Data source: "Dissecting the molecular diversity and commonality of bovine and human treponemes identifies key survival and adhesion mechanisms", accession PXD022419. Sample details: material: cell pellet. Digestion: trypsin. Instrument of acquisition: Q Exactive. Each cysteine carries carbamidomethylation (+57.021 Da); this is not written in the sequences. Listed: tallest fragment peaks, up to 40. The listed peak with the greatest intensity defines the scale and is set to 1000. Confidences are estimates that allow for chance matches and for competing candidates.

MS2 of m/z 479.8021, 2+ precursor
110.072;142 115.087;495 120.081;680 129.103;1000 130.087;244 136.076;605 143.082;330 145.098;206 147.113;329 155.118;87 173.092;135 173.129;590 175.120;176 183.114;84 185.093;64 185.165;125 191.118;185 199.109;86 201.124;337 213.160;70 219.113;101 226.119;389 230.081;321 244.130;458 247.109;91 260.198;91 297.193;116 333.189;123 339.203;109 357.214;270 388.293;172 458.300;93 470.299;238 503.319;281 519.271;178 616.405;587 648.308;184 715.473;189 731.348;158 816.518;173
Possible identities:
1) AATVLDKIK (confidence 99%)
Elemental formula: C43H79N11O13
Calculated monoisotopic mass: 957.5859 Da
Error: +3.9 ppm
Cleavages seen: 7 of 8
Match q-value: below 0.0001
Protein: FprA family A-type flavoprotein (FUT82_13570, A0A0B7GWN0)
Precursor neutral mass: 957.590 Da
Residues the ladder does not order: none
Peak assignments: y1-H2O at 129.10; y5 at 616.41; a2 at 115.09; b3 at 244.13; b3-H2O at 226.12; b2 at 143.08; y1 at 147.11; y4 at 503.32; int(LDK) at 357.21; y1-NH3 at 130.09; int(LDKI) at 470.30; y6 at 715.47; y7 at 816.52; y3 at 388.29; y2 at 260.20